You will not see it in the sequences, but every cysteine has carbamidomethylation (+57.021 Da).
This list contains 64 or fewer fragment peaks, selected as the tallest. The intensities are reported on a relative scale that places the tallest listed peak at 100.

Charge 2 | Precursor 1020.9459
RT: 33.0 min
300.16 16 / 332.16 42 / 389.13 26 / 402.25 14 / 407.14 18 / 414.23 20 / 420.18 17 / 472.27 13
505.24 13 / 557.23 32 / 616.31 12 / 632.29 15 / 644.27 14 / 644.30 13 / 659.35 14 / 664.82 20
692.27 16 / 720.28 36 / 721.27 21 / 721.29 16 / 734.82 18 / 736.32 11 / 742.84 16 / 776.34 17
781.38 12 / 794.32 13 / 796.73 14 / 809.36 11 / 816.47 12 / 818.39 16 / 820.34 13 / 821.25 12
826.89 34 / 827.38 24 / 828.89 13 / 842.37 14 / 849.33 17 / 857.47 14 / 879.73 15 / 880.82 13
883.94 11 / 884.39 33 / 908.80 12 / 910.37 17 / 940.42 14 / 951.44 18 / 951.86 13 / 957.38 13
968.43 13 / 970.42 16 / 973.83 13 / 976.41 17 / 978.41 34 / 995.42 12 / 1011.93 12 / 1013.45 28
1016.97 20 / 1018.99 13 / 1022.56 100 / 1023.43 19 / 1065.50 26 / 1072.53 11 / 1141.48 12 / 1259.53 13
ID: GESDPAYQQYQDAAN(deam)NLR
Conf.: 30%
Neutral mass: 2039.877 Da
Peak assignments: [(332.16, "int PAY"), (720.28, "b(7)"), (826.89, "y(14)^2"), (884.39, "y(15)^2"), (557.23, "b(6)"), (389.13, "b(4)"), (1065.50, "y(9)"), (976.41, "b(9)"), (742.84, "y(12)^2"), (818.39, "y(14)-NH3^2"), (402.25, "y(3)"), (659.35, "y(6)"), (1011.93, "parent-H2O^2")]

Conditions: Source organism: Homo sapiens. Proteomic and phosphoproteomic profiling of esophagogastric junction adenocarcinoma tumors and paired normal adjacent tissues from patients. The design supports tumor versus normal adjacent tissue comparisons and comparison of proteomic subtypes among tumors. Recorded for this sample: material: esophagogastric junction tissue. Protein cleavage by trypsin. The spectra were recorded on autoflex.